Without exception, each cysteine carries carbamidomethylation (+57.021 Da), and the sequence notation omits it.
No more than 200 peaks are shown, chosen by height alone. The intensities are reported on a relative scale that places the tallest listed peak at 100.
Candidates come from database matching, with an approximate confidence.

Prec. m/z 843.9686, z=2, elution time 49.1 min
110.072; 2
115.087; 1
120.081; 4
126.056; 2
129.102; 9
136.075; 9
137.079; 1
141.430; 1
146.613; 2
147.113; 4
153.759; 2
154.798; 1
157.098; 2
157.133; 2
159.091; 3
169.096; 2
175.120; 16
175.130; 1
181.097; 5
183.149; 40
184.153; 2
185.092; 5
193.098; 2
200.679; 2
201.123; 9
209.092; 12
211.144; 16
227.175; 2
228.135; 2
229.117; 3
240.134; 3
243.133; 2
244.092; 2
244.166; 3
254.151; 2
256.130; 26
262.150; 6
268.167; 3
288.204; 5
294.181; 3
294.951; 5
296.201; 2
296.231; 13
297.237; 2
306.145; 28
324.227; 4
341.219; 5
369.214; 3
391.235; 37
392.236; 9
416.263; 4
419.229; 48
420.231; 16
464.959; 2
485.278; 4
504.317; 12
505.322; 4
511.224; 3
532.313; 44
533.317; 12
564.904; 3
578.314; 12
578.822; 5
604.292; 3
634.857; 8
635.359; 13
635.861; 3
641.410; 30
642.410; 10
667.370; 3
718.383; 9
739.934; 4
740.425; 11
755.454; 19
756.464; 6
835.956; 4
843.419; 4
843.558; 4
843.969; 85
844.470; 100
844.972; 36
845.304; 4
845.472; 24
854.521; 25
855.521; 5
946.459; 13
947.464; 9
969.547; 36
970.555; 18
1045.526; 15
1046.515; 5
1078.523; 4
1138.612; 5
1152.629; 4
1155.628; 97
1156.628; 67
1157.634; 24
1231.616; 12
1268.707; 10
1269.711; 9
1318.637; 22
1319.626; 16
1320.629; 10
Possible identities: {"[Gln->pyro-Glu]-QPPLIWDVNPKQIR": "99%"}
Calculated monoisotopic mass: 1685.9253 Da | Precursor error: -1.6 ppm | Explained intensity: 75% | Protein's organism: Homo sapiens | Residues whose order the peaks leave open: Q1-P2, P10-K11
Identified fragments: immonium W (159.091) | y1 (175.120) | a2 (181.097) | int(PL-CO) (183.149) | int(PL-CO) isotope (184.153) | b2 (209.092) | int(PL) (211.144) | int(LI) (227.175) | y2 (288.204) | b3 (306.145) | int(PLI) (324.227) | a4 (391.235) | a4 isotope (392.236) | y3 (416.263) | b4 (419.229) | b4 isotope (420.231) | y8++ (485.278) | a5 (504.317) | a5 isotope (505.322) | b5 (532.313) | b5 isotope (533.317) | y9++ (578.314) | y10++ (634.857) | y10++ isotope (635.359) | y10++ 2nd isotope (635.861) | y5 (641.410) | y5 isotope (642.410) | y12++ (739.934) | y6 (755.454) | y6 isotope (756.464) | prec++ (843.969) | prec++ isotope (844.470) | prec++ 2nd isotope (844.972) | prec++ 3rd isotope (845.472) | y7 (854.521) | y7 isotope (855.521) | y8 (969.547) | y8 isotope (970.555) | y9-NH3 (1138.612) | y9 (1155.628) | y9 isotope (1156.628) | y9 2nd isotope (1157.634) | y10 (1268.707) | y10 isotope (1269.711)

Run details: The origin of the sample is Homo sapiens. Peptides were generated by digestion with trypsin. Method used for fragmentation: HCD.